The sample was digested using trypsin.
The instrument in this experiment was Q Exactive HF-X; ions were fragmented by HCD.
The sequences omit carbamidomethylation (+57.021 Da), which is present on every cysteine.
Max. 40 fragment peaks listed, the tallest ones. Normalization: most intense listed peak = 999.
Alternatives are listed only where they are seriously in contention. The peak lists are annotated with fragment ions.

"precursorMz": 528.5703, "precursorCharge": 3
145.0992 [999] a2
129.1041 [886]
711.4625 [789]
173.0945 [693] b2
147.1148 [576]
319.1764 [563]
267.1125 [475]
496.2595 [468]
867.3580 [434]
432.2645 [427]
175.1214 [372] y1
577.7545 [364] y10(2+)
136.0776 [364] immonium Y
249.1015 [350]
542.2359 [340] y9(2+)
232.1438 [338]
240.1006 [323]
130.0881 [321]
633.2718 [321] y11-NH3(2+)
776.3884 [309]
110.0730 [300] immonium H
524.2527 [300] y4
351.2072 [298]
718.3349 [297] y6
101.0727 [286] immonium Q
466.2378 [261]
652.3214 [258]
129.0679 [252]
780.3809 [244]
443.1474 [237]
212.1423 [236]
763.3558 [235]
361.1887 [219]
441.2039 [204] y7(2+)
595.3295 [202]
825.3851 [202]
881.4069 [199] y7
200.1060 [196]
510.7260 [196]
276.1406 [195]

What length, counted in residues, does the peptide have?
The peptide is 14 residues long.

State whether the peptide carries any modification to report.
No modification to report.

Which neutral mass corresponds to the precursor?
The m/z less the proton mass (1.00728), all multiplied by 3, is 1582.689 Da.

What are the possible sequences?
TAEQASDYGHSFDR (confidence 99%)

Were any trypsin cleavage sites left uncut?
None were missed.

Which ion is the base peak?
m/z 145.0992 = a2; the first 2 residues (TA), charge 1+, minus CO.

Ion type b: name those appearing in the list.
b2.

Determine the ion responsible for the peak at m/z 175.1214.
m/z 175.1214 is assigned as y1, that is, the last residue (R), charge 1+.